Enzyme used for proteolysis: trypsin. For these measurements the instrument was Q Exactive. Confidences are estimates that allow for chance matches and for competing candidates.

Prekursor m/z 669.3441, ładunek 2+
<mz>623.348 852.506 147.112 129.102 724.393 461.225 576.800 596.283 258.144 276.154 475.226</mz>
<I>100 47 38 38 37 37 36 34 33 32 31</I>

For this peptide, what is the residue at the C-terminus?
Residue: lysine (K).

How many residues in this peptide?
Residues: 13.

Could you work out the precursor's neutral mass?
By the relation M = (m/z − 1.00728) × 2, M is 1336.674 Da.

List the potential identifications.
GGAGQDKTPHLEK
Posterior probability: 99%

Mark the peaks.
129.10 is y1-H2O, 147.11 is y1, 258.14 is y2-H2O, 276.15 is y2, 475.23 is b10++, 576.80 is y10++, 596.28 is b12++, 623.35 is y5, 724.39 is y6

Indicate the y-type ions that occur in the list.
y1, y2, y5, y6 and y10.

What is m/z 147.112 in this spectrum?
The peak at m/z 147.112 is assigned to y1, which represents the last residue (K), charge 1+.

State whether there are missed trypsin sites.
1 found, after K7.